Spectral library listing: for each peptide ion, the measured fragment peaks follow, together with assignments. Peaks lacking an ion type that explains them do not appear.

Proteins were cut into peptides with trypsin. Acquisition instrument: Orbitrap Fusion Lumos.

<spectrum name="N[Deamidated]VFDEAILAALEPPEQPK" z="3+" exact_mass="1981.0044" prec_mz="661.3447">
<m_z>695.373 187.108 372.225 598.321 215.103 790.360 937.491 1079.566 824.423 348.192 324.157 806.407 316.112 677.272 807.395</m_z>
<i>100 57 29 22 19 19 18 17 15 14 13 13 12 9 9</i>
<label>"y6" "a2" "y3" "y5" "b2" "b7" "y8" "y10" "y7" "y6^2+" "internal EPP" "y7-H2O" "internal DEA" "b6" "y7-NH3"</label>
</spectrum>
Conf.: 0.98